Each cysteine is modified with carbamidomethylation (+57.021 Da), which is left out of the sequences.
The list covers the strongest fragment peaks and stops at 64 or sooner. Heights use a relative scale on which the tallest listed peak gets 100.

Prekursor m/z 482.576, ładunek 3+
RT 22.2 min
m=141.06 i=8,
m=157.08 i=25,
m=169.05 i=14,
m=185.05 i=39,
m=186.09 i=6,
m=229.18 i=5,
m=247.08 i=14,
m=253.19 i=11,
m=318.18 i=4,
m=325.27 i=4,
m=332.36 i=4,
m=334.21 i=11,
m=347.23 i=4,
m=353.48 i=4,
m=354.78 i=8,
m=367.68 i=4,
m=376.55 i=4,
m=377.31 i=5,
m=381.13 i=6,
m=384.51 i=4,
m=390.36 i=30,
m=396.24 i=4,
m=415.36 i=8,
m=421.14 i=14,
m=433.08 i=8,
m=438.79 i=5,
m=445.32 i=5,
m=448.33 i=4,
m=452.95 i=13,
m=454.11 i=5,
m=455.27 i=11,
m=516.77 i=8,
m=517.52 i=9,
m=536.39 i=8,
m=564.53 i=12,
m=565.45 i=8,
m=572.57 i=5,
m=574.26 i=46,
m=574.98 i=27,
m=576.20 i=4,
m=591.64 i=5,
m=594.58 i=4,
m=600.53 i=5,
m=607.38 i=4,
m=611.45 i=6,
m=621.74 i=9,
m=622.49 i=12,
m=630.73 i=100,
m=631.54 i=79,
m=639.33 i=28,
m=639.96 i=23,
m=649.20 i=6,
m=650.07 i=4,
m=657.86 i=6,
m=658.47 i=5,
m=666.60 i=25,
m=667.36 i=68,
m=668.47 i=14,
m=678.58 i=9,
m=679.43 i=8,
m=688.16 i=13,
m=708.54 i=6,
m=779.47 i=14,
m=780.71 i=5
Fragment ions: y2 247.08 | y3 318.18 | y4 455.27 | y6 667.36 | y6++ 334.21 | y13++ 639.33 | y14++ 688.16 | b2 169.05 | b4 396.24 | b8 678.58 | b9 779.47 | b9++ 390.36 | b10++ 438.79 | b13++ 600.53 | b14++ 657.86 | y2-H2O 229.18 | a2 141.06 | a6 536.39 | b6 or b12++ 564.53 | y6 M+1 668.47
Call: APARPAGGTPDHADL
Posterior probability: 0.99
Modifications: none | Cleavages seen: 10 of 14 | Precursor neutral mass: 1444.706 Da | Order not fixed by the main ion series: A3-R4, P5-G8

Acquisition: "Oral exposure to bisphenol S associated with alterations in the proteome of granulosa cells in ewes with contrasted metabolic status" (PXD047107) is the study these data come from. Sample species: Ovis aries. The study examines how chronic oral bisphenol S exposure (0 or 50 µg/kg/day) affects the granulosa cell proteome of ewes on restricted or well-fed diets, in a 2x2 design with 4 pooled biological replicates per group. Cleaved with trypsin. Data acquired on LTQ Orbitrap Velos. MS2 resolution: low (0.5 m/z tolerance).